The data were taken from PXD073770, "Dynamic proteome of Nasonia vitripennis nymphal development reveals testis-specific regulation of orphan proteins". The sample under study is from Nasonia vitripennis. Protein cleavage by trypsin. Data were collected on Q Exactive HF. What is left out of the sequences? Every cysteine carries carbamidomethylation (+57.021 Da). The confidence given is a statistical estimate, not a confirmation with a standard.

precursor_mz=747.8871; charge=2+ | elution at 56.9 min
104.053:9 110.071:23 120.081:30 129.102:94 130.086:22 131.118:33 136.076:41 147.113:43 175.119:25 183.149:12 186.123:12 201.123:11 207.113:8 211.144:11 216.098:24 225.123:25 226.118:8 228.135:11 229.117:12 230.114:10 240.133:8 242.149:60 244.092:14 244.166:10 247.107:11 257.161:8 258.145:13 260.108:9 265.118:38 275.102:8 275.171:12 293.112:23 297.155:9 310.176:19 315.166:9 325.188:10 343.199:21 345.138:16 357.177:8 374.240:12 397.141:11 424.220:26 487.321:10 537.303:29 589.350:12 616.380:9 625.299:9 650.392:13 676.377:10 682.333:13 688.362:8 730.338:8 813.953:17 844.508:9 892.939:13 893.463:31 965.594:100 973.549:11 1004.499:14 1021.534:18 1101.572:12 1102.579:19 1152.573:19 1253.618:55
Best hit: IQTMQNEILNYK (very high)
PTMs: none
Chemical formula: C65H107N17O21S
Calculated monoisotopic mass: 1493.7548 Da
Share of listed intensity explained: 45%
Bond coverage: 9 of 11
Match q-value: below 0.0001
Measured neutral mass: 1493.760 Da
Fragment ions:
imm(M) 104.053
y1-H2O 129.102
y1-NH3 130.086
imm(Y) 136.076
y1 147.113
b2-NH3 225.123
b2 242.149
y2 310.176
b3-H2O 325.188
b3 343.199
NEI internal 357.177
y3 424.220
y4 537.303
y5 650.392
y11-H2O 2+ 682.333
y7 893.463
y8-NH3 1004.499
y8 1021.534
y9 1152.573
y10 1253.618